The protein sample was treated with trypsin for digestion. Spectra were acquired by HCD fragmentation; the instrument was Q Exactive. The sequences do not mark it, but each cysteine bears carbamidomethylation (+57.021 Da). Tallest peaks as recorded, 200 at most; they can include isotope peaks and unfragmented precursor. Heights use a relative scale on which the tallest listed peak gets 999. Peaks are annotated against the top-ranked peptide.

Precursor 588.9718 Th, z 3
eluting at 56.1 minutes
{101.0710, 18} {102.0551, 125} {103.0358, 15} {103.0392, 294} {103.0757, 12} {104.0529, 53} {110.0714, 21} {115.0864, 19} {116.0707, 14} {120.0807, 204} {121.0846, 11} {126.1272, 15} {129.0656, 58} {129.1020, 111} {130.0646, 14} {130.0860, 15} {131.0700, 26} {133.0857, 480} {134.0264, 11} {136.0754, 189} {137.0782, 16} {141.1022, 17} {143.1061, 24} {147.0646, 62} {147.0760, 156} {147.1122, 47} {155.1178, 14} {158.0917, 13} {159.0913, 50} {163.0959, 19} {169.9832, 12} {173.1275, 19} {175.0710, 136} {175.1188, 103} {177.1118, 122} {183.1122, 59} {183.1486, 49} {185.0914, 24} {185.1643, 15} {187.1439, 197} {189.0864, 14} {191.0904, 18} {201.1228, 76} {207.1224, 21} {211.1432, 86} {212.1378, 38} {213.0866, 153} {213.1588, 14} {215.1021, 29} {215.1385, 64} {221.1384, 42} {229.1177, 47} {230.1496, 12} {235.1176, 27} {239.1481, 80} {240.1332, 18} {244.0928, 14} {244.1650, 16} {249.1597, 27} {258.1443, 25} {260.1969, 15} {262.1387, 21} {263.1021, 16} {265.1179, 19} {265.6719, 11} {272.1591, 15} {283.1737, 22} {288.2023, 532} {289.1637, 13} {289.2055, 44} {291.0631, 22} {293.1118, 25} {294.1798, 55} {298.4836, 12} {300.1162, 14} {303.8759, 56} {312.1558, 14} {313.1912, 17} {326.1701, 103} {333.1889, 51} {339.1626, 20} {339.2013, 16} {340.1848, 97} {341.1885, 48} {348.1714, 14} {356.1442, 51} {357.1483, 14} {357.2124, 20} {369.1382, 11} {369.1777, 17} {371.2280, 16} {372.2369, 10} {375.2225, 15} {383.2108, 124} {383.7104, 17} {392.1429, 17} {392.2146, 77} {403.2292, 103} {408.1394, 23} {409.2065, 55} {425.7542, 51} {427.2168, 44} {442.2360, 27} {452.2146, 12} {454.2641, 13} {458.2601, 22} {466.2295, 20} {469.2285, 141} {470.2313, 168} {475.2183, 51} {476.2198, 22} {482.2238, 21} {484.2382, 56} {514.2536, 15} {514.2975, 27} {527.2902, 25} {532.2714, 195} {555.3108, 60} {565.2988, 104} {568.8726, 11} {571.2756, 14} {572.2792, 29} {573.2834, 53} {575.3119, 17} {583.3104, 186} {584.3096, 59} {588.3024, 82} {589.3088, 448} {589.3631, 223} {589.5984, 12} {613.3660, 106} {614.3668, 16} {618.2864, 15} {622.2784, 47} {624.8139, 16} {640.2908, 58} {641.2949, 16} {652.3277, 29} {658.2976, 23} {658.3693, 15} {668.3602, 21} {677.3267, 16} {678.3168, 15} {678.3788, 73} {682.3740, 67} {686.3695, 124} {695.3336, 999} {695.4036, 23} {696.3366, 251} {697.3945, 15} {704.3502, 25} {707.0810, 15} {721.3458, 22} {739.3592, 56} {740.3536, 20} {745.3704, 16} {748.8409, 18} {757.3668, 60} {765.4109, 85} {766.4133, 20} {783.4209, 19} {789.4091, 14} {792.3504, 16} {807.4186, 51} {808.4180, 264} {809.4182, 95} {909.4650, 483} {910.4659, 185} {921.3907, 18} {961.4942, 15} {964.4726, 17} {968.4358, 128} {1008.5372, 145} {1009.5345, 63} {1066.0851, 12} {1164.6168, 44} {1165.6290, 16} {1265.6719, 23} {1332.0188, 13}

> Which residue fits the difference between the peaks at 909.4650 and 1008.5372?
The gap amounts to 99.0722; the matching residue is valine (V) at residue mass 99.0684.

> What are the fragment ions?
y_1 = 175.12, y_2 = 288.20, y_3 = 403.23, y_4 = 532.27, y_5 = 695.33, y_5++ = 348.17, y_6 = 808.42, y_7 = 909.47, y_8 = 1008.54, y_10 = 1164.62, y_11 = 1265.67, b_2 = 175.07, b_7 = 658.30, b_8 = 757.37, y_1-NH3 = 158.09, y_5-H2O = 677.33, y_5-H2O++ = 339.16, b_4-H2O = 369.14, b_5-H2O = 482.22, b_7-H2O = 640.29, b_8-H2O = 739.36, a_2 = 147.08, int. TGV-H2O = 240.13, int. TGV = 258.14, int. LTG = 272.16, int. SPD = 300.12, int. PDL = 326.17, int. TGVV = 357.21, int. LTGV = 371.23, int. YED = 408.14, int. PDLT = 427.22, int. PDLTG = 484.24, int. PDLTGV = 583.31, Imm-E = 102.06, Imm-Y = 136.08, Imm-Y isotope = 137.08, y_2 isotope = 289.21, int. PDLTGV isotope = 584.31, b_7-H2O isotope = 641.29, y_5 isotope = 696.34, y_6 isotope = 809.42, y_7 isotope = 910.47, y_8 isotope = 1009.53, y_10 isotope = 1165.63

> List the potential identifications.
SSPDLTGVVTIYEDLR
Est. probability: 99%

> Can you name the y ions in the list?
y1, y2, y3, y4, y5, y6, y7, y8, y10 and y11.

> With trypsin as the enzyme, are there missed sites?
None were missed.

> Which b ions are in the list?
b2, b7 and b8.